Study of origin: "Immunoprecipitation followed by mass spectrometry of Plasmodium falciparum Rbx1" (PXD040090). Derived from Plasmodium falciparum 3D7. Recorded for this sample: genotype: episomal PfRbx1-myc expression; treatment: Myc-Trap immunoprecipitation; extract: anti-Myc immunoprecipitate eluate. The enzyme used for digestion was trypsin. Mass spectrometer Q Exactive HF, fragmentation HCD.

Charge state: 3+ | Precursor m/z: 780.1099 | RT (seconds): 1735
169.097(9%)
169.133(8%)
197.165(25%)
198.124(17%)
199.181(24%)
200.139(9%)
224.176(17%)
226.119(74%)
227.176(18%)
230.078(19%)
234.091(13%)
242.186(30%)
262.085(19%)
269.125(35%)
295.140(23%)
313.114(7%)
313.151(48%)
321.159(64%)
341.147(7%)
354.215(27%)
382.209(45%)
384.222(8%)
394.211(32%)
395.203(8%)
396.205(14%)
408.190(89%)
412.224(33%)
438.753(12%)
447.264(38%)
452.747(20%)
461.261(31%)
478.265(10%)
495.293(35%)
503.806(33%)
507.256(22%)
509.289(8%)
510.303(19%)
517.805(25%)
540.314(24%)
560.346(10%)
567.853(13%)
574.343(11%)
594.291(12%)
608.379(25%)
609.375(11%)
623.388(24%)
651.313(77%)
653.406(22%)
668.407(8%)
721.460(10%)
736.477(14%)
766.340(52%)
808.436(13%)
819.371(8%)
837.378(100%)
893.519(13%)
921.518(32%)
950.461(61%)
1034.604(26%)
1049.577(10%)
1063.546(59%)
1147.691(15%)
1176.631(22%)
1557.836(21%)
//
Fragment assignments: y2 +C(+71.04)K (321.159), y3 +S (408.190), y4 +V (507.256), y5 +S (594.291), y6 +G (651.313), y7 +D (766.340), y8 +A (837.378), y9 +I (950.461), y10 +L (1063.546), y11 +I (1176.631), y15 (1557.836), b2 +KL (242.186), y8-H2O (819.371), b2-H2O (224.176), internal PGN (269.125), internal PQS-H2O (295.140), internal PQS (313.151), internal PGNI (382.209), internal PGNII (495.293), internal PQSVK (540.314), internal PGNIIL (608.379)
Peptide candidates: {"KLPQSVKPGNIILIADGSVSC(+71.04)K": "medium, 75%"}
Observed mass: 2337.308 Da